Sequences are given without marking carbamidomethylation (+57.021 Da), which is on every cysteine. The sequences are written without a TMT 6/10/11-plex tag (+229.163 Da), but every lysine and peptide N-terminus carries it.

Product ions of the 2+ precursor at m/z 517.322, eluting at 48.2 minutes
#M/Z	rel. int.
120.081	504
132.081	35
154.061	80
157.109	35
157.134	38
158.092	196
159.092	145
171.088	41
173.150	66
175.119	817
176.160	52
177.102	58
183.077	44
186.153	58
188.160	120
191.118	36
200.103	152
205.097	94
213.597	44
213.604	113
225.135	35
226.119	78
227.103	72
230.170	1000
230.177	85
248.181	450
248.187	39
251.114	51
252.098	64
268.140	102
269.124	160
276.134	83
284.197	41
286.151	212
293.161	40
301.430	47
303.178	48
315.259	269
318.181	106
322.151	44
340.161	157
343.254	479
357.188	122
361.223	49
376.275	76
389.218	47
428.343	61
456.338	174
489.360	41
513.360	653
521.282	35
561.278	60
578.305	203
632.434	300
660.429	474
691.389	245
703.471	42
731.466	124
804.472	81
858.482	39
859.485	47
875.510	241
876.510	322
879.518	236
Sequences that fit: {"LIGFAQR": 0.99}
Modifications: only the fixed ones
Elemental formula: C45[13C]4H81N12[15N]O11
Monoisotopic mass: 1032.6283 Da
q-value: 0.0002
Protein's organism: Mus musculus
Annotation:
y1	175.119
y2	303.178
y4	521.282
y5	578.305
y6	691.389
b1	343.254
b2	456.338
b3	513.360
b4	660.429
b5	731.466
y1-H2O	157.109
y1-NH3	158.092
y2-NH3	286.151
y3-NH3	357.188
y5-NH3	561.278
a1	315.259
a2	428.343
a4	632.434
a5	703.471
int(GF-CO)	177.102
int(AQ)	200.103
int(GF)	205.097
int(GFA)	276.134
int(IGF)	318.181
int(IGFA)	389.218
imm(F)	120.081
intact tag	230.170

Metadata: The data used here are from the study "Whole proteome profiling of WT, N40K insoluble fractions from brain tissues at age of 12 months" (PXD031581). In terms of species, the sample is from Mus musculus. Experimental condition: run type: fraction series; material: hippocampus; time: 12 months of age; extract: RIPA-insoluble fraction (8 M urea, 2% SDS); tmt mix: wild type and N40K transgenic; fraction: 33. For digestion, trypsin was used. Instrument used: Q Exactive HF. Fragmentation used: HCD.